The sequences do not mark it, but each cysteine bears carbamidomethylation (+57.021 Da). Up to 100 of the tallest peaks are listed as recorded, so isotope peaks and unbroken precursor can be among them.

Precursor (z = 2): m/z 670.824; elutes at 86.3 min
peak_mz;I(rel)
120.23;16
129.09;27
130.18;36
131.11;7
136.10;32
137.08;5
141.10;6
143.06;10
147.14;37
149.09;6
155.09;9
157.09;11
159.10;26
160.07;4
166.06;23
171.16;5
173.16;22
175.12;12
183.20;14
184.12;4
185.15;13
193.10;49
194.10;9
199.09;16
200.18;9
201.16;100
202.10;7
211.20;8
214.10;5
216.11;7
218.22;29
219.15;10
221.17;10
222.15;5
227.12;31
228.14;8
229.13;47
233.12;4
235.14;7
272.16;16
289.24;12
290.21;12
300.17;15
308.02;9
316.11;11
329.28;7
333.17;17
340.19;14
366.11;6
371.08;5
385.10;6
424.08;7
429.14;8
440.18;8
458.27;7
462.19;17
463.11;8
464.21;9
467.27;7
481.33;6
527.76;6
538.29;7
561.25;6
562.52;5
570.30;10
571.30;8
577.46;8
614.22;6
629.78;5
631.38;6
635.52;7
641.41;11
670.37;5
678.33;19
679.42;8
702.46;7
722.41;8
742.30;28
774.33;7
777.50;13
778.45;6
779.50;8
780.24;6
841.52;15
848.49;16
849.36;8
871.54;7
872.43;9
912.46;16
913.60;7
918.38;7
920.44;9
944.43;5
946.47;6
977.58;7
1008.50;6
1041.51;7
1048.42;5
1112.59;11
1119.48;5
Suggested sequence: DLAEAVTAM(ox)FEK
Posterior probability: 0.99
Not ruled out: nothing close
Modified residues: oxidation on M9 | Elemental formula: C58H93N13O21S | Calculated monoisotopic mass: 1339.6330 Da | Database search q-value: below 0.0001 | Order taken from the database: D1-L2, F10-E11
Fragment assignments: immonium F (120.23), y1-H2O (129.09), y1 (147.14), a2 (201.16), b2-H2O (211.20), b2 (229.13), a3 (272.16), b3 (300.17), b4 (429.14), y4 (570.30), y5 (641.41), y6 (742.30), y7 (841.52), y8 (912.46), y8 M+1 (913.60), b9 (918.38), y9 (1041.51), y10 (1112.59)

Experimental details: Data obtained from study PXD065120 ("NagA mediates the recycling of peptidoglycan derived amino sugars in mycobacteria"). organism=Mycolicibacterium smegmatis. Sample details: material: whole cells; medium: Middlebrook 7H9; time: mid-exponential phase (OD600 0.8); genotype: nagA deletion mutant. The peptides come from proteins digested with trypsin. Note that the instrument was Orbitrap Fusion. Expect fragment mass errors of up to 0.5 m/z.